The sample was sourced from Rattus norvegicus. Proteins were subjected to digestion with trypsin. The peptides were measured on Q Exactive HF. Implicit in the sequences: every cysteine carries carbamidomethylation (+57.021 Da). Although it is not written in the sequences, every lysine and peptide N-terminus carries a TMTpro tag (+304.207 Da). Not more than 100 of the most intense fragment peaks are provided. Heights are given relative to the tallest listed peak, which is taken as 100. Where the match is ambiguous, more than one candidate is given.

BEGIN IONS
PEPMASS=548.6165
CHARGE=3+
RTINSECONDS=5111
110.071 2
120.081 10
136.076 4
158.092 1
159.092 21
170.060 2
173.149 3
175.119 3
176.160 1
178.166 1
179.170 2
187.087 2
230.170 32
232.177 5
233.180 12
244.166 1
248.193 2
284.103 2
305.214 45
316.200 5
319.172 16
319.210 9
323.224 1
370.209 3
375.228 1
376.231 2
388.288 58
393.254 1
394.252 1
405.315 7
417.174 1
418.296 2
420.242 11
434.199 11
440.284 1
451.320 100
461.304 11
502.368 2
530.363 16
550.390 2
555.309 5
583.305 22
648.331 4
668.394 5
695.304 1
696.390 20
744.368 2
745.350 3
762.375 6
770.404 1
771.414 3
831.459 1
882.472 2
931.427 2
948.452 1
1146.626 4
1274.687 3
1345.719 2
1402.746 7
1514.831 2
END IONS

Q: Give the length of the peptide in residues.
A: Peptide length = 11 residues.

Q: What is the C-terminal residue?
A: R, that is, arginine.

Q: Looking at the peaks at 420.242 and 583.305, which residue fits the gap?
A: The spacing of 163.063 matches tyrosine (Y), whose residue mass is 163.063.

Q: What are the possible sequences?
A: DYIWNTLN(deam)SGR (prob. 99%)

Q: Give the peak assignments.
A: intact tag 305.214, b2 583.305, immonium W 159.092, b3 696.390, y3 319.172, b1 420.242, y4 434.199, y7 762.375, a3 668.394, a2 555.309, immonium Y 136.076, y6 648.331, y7-17 745.350, y1 175.119, b4 882.472, y7-18 744.368, y8-17 931.427, y1-17 158.092, y4-17 417.174, y8 948.452

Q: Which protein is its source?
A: Citrate synthase, mitochondrial (Cs, Q8VHF5), residues 330 to 340; the same sequence is also encoded elsewhere (other genes: 1).

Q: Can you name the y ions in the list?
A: y1, y3, y4, y6, y7 and y8.

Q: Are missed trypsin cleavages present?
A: There are none.

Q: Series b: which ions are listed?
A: b1, b2, b3 and b4.